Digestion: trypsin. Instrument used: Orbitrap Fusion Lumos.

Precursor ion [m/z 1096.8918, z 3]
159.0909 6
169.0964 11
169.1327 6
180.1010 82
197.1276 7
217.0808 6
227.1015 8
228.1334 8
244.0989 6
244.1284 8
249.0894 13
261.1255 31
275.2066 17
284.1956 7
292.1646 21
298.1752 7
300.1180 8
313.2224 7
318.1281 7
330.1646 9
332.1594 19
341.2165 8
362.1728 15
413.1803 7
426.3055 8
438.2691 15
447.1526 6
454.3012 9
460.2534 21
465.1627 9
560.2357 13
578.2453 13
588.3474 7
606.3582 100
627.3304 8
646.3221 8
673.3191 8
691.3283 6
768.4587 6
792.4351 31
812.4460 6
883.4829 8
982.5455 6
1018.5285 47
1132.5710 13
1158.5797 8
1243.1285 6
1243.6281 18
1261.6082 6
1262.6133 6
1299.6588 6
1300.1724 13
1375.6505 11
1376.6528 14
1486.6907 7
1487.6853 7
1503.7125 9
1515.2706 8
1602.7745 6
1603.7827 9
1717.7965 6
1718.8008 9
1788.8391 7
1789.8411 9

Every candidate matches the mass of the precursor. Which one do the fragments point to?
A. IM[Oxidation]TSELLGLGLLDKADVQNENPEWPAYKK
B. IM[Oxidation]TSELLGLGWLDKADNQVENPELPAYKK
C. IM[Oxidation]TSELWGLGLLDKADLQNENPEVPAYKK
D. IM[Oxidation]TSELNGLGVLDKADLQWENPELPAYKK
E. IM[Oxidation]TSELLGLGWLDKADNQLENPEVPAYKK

Selected: A, IM[Oxidation]TSELLGLGLLDKADVQNENPEWPAYKK. Matches among the b and y ions: 18 for A, 9 for B, 8 for C, 8 for D and 9 for E.

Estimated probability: 0.99
Fragment annotation: y(5) = 606.3582 | y(8) = 1018.5285 | b(2) = 261.1255 | y(6) = 792.4351 | internal-PAYK = 460.2534 | internal-YK = 292.1646 | internal-PAY = 332.1594 | y(2) = 275.2066 | y(3) = 438.2691 | b(3) = 362.1728 | y(11) M+1 = 1376.6528 | internal-M[Oxidation]T = 249.0894 | b(5)-H2O = 560.2357 | y(9) = 1132.5710 | b(5) = 578.2453 | internal-PA = 169.0964 | y(11) = 1375.6505 | y(14) M+1 = 1718.8008 | y(12) = 1503.7125 | internal-M[Oxidation]TSE = 465.1627 | internal-SEL = 330.1646 | y(15) M+1 = 1789.8411 | y(13) M+1 = 1603.7827 | internal-PE = 227.1015 | internal-TSE-H2O = 300.1180 | b(6)-CH4SO = 627.3304 | internal-DK = 244.1284 | b(6)-H2O = 673.3191 | internal-LGLG = 341.2165 | internal-VQ = 228.1334 | y(12)-NH3 M+1 = 1487.6853 | b(3)-CH4SO = 298.1752 | y(15) = 1788.8391 | internal-PEW = 413.1803 | b(2)-CH4SO = 197.1276 | internal-LLG = 284.1956 | internal-TSE = 318.1281 | y(12)-NH3 = 1486.6907 | y(23)++ = 1299.6588 | y(14) = 1717.7965 | W immonium = 159.0909 | y(10) M+1 = 1262.6133 | b(6) = 691.3283 | y(10) = 1261.6082 | internal-SE = 217.0808 | y(22)++ = 1243.1285 | y(13) = 1602.7745